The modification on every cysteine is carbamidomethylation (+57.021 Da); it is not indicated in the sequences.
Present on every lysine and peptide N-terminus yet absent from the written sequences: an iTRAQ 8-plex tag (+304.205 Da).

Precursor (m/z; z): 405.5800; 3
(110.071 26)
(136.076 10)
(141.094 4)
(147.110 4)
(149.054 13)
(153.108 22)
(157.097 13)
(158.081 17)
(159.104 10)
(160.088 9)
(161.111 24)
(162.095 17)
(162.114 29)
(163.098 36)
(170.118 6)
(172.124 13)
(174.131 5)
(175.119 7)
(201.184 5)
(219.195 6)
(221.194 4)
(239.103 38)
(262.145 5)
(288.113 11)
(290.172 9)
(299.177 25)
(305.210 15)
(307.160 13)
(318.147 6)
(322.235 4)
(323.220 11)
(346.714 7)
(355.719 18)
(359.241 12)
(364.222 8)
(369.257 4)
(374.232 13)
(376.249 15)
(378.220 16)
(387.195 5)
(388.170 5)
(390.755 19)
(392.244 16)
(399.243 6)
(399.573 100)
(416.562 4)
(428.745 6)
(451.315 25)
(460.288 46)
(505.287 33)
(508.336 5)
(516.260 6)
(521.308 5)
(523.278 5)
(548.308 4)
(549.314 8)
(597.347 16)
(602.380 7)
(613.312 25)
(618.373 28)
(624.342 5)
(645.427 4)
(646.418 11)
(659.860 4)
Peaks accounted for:
* 399.57 = p-H2O^3+
* 460.29 = y4
* 505.29 = b2
* 618.37 = b3
* 110.07 = immonium H
* 299.18 = y5^2+
* 355.72 = y6^2+
* 378.22 = b4^2+
* 597.35 = y5
* 305.21 = intact tag
* 376.25 = b1
* 359.24 = y3
* 290.17 = y5-H2O^2+
* 175.12 = y1
* 346.71 = y6-H2O^2+
* 428.75 = b5^2+
Proposed sequence: AELHTIAR (0.90)
Modified residues: only the fixed ones | Molecular formula: C46[13C]7H91N16[15N]O15 | Calculated monoisotopic mass: 1213.7086 Da | Precursor mass error: +7.9 ppm | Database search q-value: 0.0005 | Protein match: tetrahydrofolate synthase (PHATRDRAFT_48414, B7G718) | Residues: 51-58 | Organism: Phaeodactylum tricornutum

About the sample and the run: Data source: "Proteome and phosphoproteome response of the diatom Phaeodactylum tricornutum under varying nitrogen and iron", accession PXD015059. The material is from Phaeodactylum tricornutum. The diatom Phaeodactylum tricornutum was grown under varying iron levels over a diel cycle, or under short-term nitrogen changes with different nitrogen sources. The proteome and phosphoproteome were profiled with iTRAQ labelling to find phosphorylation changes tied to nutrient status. Sample conditions: material: cells. The proteins were cleaved with trypsin. Measured on LTQ Orbitrap Velos.